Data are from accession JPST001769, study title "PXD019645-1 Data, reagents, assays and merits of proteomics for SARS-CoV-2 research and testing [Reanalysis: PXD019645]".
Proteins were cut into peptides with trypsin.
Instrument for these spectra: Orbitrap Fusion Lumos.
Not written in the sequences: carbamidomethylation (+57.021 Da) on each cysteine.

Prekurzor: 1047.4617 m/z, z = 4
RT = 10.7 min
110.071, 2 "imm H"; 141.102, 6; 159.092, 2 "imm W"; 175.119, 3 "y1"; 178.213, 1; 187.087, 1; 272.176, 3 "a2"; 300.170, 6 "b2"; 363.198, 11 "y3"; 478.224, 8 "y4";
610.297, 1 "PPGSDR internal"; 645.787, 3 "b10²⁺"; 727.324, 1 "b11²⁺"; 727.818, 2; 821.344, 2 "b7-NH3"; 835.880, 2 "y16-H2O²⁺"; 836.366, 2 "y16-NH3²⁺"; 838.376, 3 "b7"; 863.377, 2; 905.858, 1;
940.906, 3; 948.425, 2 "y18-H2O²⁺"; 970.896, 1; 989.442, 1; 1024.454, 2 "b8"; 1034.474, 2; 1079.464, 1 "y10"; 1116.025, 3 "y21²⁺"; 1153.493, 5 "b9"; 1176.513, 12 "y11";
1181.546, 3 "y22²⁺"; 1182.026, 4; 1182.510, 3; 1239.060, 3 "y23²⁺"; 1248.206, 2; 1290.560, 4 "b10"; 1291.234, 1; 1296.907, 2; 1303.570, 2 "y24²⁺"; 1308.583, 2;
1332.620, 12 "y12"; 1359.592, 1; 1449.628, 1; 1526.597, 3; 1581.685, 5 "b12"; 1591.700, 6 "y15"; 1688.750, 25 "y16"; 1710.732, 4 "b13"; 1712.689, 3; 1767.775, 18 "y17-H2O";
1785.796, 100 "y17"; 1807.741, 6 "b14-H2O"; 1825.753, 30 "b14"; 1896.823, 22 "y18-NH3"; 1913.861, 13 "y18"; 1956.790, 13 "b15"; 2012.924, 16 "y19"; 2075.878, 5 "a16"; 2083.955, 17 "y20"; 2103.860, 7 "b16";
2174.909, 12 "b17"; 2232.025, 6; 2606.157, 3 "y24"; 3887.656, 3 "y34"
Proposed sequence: LWEQSGHWEHYQEDMFAVQPPGSDRPPSSQSDDSTR 99%
Molecular formula: C180H256N52O63S
Share of listed intensity explained: 89%
Bonds covered: 22 of 35